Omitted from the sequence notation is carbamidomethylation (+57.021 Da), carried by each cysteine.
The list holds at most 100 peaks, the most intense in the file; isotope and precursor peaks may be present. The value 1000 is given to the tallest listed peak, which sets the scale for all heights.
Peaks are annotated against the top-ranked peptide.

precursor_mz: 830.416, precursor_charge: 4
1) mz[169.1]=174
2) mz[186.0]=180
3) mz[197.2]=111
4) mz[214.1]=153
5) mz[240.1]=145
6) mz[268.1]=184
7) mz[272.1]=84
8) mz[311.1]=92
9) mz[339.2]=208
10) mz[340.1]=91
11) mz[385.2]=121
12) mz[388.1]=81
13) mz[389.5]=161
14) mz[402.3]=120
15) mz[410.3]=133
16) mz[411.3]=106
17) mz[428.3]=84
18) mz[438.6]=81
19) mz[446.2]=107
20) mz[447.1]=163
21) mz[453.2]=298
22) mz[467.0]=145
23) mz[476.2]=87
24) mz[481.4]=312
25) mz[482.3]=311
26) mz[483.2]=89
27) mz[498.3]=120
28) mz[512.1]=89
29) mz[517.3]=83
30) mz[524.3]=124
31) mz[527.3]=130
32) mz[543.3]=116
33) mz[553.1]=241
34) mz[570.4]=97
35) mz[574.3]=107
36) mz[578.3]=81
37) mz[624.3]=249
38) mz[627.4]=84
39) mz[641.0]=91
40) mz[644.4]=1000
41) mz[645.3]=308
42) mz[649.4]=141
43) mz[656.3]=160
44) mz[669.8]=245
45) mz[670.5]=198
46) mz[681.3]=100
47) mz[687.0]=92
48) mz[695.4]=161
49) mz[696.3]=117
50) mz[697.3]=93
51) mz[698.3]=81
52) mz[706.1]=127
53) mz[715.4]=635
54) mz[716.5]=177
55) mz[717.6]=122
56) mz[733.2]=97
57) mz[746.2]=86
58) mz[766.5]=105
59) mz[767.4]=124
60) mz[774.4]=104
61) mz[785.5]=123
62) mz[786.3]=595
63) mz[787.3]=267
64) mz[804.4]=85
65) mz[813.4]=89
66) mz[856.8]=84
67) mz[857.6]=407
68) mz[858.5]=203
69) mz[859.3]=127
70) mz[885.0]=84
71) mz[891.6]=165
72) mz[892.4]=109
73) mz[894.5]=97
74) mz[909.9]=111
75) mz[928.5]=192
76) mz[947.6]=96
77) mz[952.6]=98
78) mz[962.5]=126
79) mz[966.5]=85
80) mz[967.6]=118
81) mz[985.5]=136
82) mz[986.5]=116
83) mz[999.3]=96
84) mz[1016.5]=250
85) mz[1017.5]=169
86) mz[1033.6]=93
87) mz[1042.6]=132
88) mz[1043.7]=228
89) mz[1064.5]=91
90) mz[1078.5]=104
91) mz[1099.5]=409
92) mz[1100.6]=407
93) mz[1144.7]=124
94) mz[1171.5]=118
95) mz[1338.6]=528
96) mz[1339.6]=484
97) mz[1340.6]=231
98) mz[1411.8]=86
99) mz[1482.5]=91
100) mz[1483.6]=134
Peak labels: y4 476.2, y6 +PA 644.4, y7 +A 715.4, y8 +A 786.3, y9 +A 857.6, y10 +A 928.5, y11 +G 985.5, y12 +G 1042.6, y13 +G 1099.5, y22++ 909.9, b2 +NV 214.1, b5 +TDL 543.3, b6 +I 656.3, b9 +M(+15.99)NV 1016.5, b11 +GA 1144.7, b7-H2O 785.5, y16 or b33++ 1338.6, y6 13C 645.3, y7 13C 716.5, y8 13C 787.3, y9 13C 858.5, b9 13C 1017.5
Hits:
#1 NVTDLIM(+15.99)NVGAGGGGGAPVAAAAPAAGGGAAAAPAAEEK (90%)
Mods: oxidation on M7
Calculated monoisotopic mass: 3317.6310 Da
Bond coverage: 15 of 38
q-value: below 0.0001
Observed mass: 3317.635 Da
Residues whose order the peaks leave open: N1-V2, T3-L5, M7-V9, G10-A11, G12-A17, P18-A26, P34-A35, A36-K39

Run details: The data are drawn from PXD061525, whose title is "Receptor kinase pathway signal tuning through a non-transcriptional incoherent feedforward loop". This one is from Arabidopsis thaliana. The study asks how CLE45 peptide signalling through the receptor kinase BAM3 regulates its downstream effector MAKR5 in Arabidopsis vascular development. MAKR5-GFP was immunoprecipitated from wild-type or bam3-2 backgrounds after mock or CLE45 treatment in three experiments (roots, seedlings, VISUAL-assay cotyledons). Interactors and MAKR5 phosphorylation were analysed by LC-MS/MS. Sample conditions: treatment: CLE45 peptide; material: roots; dose: 20 nM; time: 3 h treatment; extract: anti-GFP immunoprecipitate, gel lane 15-250 kDa. The protease used was trypsin. MS used: Orbitrap Fusion. Low-resolution MS/MS; allow 0.5 m/z on fragment masses.